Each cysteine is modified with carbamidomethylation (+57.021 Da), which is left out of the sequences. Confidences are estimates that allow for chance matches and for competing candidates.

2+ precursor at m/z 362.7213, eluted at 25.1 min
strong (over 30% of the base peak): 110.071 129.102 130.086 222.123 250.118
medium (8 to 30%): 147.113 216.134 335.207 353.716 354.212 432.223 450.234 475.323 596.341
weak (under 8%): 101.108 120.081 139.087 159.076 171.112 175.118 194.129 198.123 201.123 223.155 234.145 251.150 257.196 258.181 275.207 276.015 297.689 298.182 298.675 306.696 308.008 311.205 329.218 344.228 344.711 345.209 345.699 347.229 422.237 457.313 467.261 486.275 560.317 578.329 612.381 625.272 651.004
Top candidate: KSPPPAK, toss-up
Observed mass: 723.428 Da
Annotated peaks: [(101.11, "a1+"), (129.10, "y1-H2O+"), (130.09, "y1-NH3+"), (147.11, "y1+"), (198.12, "b2-H2O+"), (201.12, "y2-NH3+"), (216.13, "b2+"), (298.68, "y6++"), (353.72, "p-H2O++"), (560.32, "b6-H2O+"), (578.33, "b6+"), (596.34, "y6+")]

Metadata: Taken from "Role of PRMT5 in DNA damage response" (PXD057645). Organism: Homo sapiens. Protein reduced with 5 mM TCEP, alkylated with 50 mM iodoacetamide, trypsin digested (1:50, 16 h, 37 °C), C18 desalted, resuspended in 2% acetonitrile/0.1% formic acid; LC-MS/MS on Orbitrap Exploris 240. Proteolytic enzyme: trypsin. Spectra were acquired by HCD fragmentation; the instrument was Orbitrap Exploris 240.